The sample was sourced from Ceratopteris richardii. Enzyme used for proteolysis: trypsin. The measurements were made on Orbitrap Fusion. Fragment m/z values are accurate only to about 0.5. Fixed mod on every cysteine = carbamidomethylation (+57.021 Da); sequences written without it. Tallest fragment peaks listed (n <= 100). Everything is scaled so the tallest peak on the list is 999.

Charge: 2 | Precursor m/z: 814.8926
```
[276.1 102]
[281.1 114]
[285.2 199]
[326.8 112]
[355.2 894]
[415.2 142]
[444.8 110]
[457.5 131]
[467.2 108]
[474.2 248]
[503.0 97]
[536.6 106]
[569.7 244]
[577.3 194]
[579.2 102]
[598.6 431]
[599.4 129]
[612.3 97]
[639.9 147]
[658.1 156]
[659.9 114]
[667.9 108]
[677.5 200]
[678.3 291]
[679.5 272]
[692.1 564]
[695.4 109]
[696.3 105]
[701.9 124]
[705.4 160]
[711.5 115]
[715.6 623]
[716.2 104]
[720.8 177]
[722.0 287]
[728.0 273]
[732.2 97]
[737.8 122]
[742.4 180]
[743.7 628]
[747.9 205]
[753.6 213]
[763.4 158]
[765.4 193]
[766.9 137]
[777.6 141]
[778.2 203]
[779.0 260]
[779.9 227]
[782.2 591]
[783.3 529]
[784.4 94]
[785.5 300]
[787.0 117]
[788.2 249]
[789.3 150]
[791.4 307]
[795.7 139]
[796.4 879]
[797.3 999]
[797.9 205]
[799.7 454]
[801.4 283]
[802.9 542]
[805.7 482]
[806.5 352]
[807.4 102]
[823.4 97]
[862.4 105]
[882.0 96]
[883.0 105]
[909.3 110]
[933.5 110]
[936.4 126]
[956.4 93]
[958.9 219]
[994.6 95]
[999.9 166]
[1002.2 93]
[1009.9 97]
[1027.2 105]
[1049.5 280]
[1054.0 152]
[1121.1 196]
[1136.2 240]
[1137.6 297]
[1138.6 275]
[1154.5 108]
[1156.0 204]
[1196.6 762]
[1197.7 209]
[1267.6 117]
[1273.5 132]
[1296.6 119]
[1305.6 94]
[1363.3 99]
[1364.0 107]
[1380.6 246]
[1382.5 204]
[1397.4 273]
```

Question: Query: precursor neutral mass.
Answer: 1627.771 Da, from (m/z − 1.00728) × 2.

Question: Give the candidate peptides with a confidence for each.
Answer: FVSVM[+15.9949]NEQGFLEGR
Reliability: 0.99

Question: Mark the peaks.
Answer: 415.2: b4-H2O, 474.2: y4, 598.6: y10++, 678.3: y6, 692.1: y12++, 805.7: parent-H2O++, 823.4: b7, 1049.5: y9, 1137.6: b10-H2O, 1196.6: y10, 1197.7: y10 isotope, 1380.6: b12-NH3, 1382.5: y12